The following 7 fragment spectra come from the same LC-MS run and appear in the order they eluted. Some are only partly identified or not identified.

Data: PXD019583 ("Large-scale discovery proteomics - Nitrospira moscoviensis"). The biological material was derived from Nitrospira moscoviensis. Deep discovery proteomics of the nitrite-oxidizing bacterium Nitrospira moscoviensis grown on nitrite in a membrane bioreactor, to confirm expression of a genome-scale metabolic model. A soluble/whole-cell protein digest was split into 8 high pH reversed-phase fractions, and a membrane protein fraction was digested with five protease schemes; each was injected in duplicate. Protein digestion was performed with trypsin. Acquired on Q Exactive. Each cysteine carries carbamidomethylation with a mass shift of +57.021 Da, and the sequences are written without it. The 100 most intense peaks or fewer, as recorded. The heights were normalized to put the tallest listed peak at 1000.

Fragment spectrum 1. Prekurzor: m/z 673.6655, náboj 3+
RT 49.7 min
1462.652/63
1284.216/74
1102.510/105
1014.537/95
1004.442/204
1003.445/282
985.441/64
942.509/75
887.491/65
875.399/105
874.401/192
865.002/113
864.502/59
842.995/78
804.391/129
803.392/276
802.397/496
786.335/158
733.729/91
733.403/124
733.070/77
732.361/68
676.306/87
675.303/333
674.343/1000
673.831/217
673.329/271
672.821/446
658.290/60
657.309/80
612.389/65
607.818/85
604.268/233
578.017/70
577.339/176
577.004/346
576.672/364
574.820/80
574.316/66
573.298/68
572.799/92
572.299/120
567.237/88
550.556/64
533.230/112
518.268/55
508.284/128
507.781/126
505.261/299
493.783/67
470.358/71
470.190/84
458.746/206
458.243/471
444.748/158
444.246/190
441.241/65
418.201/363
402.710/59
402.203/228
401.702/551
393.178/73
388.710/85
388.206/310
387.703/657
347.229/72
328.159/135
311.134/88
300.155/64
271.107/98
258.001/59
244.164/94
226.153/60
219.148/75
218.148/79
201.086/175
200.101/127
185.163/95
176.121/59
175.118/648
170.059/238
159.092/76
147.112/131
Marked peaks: y1 at 175.118, y1 isotope at 176.121, internal AQ at 200.101, internal EA at 201.086, a2 at 219.148, internal VEA at 300.155, y7-H2O^2+ at 393.178, b6^2+ at 401.702, b6^2+ isotope at 402.203, y3 at 418.201, b7^2+ at 458.243, b7^2+ isotope at 458.746, b8^2+ at 507.781, b8^2+ isotope at 508.284, b4 at 518.268, y4 at 533.230, b9^2+ at 572.299, b9^2+ isotope at 572.799, b9^2+ 2nd isotope at 573.298, y5 at 604.268, b10^2+ at 607.818, y6 at 675.303, y6 isotope at 676.306, y7-NH3 at 786.335, b6 at 802.397, y8 at 874.401, y8 isotope at 875.399, y9-H2O at 985.441, y9 at 1003.445, y9 isotope at 1004.442, y10 at 1102.510
First choice: FVDRFHLVEAQAADQDR selected as M+2
ID confidence: 99%
Elemental formula: C88H133N27O28 | Intensity explained: 43% | Backbone bonds with an ion: 11 of 16 | Neutral mass: 2017.975 Da (M+2 peak)

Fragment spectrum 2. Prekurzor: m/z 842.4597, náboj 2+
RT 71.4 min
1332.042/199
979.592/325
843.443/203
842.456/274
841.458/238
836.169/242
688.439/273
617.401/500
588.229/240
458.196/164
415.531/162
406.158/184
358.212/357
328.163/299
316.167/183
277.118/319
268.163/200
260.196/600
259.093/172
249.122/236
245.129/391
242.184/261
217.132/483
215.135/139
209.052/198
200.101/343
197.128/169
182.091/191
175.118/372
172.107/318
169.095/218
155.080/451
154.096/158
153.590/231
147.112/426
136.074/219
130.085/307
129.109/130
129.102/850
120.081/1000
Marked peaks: F immonium at 120.081, y1-H2O at 129.102, y1-NH3 at 130.085, Y immonium at 136.074, y1 at 147.112, internal AP at 169.095, a2 at 172.107, b2-H2O at 182.091, b2 at 200.101, internal PF-CO at 217.132, y2-H2O at 242.184, internal PF at 245.129, internal FE-CO at 249.122, internal EE at 259.093, y2 at 260.196, internal FE at 277.118, internal PFI at 358.212, internal FEE at 406.158, b4-H2O at 458.196, b5-NH3 at 588.229, y5 at 617.401, y6 at 688.439, y8 at 979.592
First choice: QAFEEVYKAPFILK selected as M+1
ID confidence: 90%
Elemental formula: C82H123N17O21 | Intensity explained: 69% | Backbone bonds with an ion: 6 of 13 | Neutral mass: 1682.905 Da (M+1 peak)

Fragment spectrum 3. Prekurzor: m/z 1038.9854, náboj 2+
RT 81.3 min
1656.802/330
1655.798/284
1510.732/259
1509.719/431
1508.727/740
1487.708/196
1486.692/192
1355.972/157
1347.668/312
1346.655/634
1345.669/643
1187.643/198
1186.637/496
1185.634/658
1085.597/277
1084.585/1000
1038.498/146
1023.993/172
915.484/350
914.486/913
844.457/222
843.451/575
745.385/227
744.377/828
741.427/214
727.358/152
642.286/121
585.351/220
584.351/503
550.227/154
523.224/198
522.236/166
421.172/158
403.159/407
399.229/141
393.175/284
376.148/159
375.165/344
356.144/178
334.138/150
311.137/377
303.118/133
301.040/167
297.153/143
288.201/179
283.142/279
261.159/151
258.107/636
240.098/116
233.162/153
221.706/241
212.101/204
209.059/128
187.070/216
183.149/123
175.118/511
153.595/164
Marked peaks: y1 at 175.118, b2 at 187.070, b3-H2O at 240.098, b3 at 258.107, internal YF-CO at 283.142, y2 at 288.201, internal PAQ at 297.153, internal YF at 311.137, a4 at 393.175, y3-NH3 at 399.229, b4-H2O at 403.159, b4 at 421.172, b5-H2O at 550.227, y5 at 584.351, y5 isotope at 585.351, y6-NH3 at 727.358, y6 at 744.377, y6 isotope at 745.385, y7 at 843.451, y7 isotope at 844.457, y8 at 914.486, y8 isotope at 915.484, y10 at 1084.585, y10 isotope at 1085.597, y11 at 1185.634, y11 isotope at 1186.637, y11 2nd isotope at 1187.643, y12 at 1345.669, y13 at 1508.727, y13 isotope at 1509.719, y13 2nd isotope at 1510.732, y14 at 1655.798, y14 isotope at 1656.802
First choice: EGAYFYCTGLAVCPAQLR selected as M+1
ID confidence: 99%
Elemental formula: C92H138N24O27S2 | Intensity explained: 73% | Backbone bonds with an ion: 13 of 17 | Neutral mass: 2075.956 Da (M+1 peak)

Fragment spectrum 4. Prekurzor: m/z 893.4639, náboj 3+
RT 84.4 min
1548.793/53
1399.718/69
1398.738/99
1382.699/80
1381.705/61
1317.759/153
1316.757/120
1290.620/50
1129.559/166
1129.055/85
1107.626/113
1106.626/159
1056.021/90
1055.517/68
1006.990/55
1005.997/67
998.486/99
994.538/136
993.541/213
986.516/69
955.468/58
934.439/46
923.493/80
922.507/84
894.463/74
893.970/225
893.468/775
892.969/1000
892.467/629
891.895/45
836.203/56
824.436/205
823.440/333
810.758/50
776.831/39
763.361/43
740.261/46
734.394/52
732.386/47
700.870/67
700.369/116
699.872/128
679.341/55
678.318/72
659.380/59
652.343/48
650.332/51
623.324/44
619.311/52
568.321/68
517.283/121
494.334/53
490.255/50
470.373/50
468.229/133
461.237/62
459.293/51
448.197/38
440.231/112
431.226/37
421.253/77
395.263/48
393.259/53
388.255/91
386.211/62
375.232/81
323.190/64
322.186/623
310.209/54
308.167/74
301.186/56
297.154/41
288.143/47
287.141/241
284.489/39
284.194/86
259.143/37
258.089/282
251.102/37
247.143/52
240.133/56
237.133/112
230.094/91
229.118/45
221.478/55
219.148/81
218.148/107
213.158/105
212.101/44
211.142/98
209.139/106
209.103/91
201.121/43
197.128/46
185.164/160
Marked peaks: y2-NH3 at 201.121, y2 at 218.148, b3 at 322.186, b3 isotope at 323.190, y4 at 388.255, a4 at 393.259, b4 at 421.253, y5 at 459.293, b5 at 568.321, y17^2+ at 955.468, y18^2+ at 1005.997, y19^2+ at 1055.517, y19^2+ isotope at 1056.021, y20^2+ at 1129.055, b10 at 1129.559, y14 at 1548.793
First choice: IAHVFVTTMETQEAEREVFAGLAK selected as M+1
ID confidence: 90%
Elemental formula: C119H189N31O37S | Intensity explained: 16% | Backbone bonds with an ion: 9 of 23 | Neutral mass: 2677.370 Da (M+1 peak)

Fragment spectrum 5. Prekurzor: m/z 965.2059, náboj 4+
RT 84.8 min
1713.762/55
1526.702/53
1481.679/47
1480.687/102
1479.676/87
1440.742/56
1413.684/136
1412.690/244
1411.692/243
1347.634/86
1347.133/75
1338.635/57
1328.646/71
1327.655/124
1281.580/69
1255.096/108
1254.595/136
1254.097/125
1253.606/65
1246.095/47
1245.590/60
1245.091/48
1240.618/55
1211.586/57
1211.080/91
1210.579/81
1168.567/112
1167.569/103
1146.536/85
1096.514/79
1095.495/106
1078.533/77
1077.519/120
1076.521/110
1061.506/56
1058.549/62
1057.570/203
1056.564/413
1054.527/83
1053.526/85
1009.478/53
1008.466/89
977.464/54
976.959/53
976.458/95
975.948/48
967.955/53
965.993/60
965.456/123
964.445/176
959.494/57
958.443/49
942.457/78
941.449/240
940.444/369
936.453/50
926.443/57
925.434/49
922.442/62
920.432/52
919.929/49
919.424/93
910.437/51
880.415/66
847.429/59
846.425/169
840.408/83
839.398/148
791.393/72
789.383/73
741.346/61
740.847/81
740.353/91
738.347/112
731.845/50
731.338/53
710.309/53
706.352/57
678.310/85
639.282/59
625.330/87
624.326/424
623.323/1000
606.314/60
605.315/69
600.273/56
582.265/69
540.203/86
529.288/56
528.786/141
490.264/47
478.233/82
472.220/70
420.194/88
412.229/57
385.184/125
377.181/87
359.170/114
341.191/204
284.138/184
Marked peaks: y4 at 490.264, b8 at 789.383, y16^2+ at 926.443, b11 at 1061.506
First choice: ADDLFIGGTGNDTYIVHSQQQTVVEFENEGTDTVR selected as M+2
ID confidence: 35%
Other possibilities: LHSSHAQLGATFEEATGWEMPAHYGDVAAEYRAVR (confidence 5%)
Different peptides fit this precursor.
Neutral mass: 3856.794 Da (M+2 peak)

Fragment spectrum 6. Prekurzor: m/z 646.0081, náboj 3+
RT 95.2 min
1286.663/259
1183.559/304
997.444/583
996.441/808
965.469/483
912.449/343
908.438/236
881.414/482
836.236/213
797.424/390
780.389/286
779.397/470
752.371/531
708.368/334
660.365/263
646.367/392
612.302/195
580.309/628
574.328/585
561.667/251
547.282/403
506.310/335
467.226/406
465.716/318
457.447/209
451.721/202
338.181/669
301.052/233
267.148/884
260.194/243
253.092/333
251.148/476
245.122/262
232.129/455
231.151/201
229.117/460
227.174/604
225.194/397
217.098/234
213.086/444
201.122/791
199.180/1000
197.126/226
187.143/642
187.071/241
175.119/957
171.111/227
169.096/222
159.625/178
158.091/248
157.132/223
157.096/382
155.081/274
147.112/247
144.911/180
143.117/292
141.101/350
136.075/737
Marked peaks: Y immonium at 136.075, y1-NH3 at 158.091, y1 at 175.119, a2 at 199.180, b2 at 227.174, y2 at 338.181, y3 at 467.226, y4 at 580.309, y5 at 708.368, y6 at 779.397, y7 at 908.438, y8 at 965.469, y10 at 1183.559
First choice: LLLLDSPAFGEAQLEYR selected as M+1
ID confidence: 99%
Elemental formula: C89H139N21O27 | Intensity explained: 30% | Backbone bonds with an ion: 10 of 16 | Neutral mass: 1935.002 Da (M+1 peak)

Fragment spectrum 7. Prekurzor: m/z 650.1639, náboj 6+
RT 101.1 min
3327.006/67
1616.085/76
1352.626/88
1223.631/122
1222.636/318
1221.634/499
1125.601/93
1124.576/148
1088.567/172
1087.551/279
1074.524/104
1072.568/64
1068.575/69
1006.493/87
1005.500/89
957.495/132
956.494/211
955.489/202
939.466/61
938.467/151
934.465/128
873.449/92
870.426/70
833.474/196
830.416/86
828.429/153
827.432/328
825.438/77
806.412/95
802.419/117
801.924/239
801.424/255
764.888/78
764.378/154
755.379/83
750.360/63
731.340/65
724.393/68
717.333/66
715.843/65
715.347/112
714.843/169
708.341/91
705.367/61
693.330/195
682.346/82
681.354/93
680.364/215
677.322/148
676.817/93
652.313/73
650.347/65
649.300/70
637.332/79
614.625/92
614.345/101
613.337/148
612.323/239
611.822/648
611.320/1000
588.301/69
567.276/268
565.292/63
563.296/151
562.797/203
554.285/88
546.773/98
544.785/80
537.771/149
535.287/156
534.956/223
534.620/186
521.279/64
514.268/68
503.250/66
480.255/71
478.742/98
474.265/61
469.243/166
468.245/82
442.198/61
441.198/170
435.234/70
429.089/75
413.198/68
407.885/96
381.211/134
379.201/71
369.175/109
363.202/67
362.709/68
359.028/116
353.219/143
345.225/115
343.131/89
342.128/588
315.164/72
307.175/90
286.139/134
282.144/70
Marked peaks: internal PPS at 282.144, internal GDL at 286.139, internal TVN at 315.164, y3 at 345.225, y6^2+ at 362.709, internal PPSV at 381.211, y11^3+ at 407.885, y4 at 474.265, y8^2+ at 478.742, b10^2+ at 503.250, y9^2+ at 514.268, b5 at 521.279, y15^3+ at 534.620, y15^3+ isotope at 534.956, y15^3+ 2nd isotope at 535.287, b11-H2O^2+ at 537.771, b11^2+ at 546.773, y10-NH3^2+ at 554.285, y10^2+ at 562.797, y10^2+ isotope at 563.296, y11^2+ at 611.320, y11^2+ isotope at 611.822, y11^2+ 2nd isotope at 612.323, b13^2+ at 676.817, b13^2+ isotope at 677.322, b7 at 693.330, b14-H2O^2+ at 717.333, y6 at 724.393, y15^2+ at 801.424, y15^2+ isotope at 801.924, y15^2+ 2nd isotope at 802.419, b8 at 806.412, y7 at 825.438, b9 at 934.465, y8-H2O at 938.467, y8-H2O isotope at 939.466, y8 at 956.494, y8 isotope at 957.495, b10 at 1005.500, b11-H2O at 1074.524, y10 at 1124.576, y11 at 1221.634, y11 isotope at 1222.636, y11 2nd isotope at 1223.631, b13 at 1352.626
First choice: ALAHQGDLQASMEVLEDAVTVNPPSVPPAMTHLELGR selected as M+2
ID confidence: 85%
Elemental formula: C168H273N47O55S2 | Intensity explained: 54% | Backbone bonds with an ion: 16 of 36 | Neutral mass: 3894.940 Da (M+2 peak)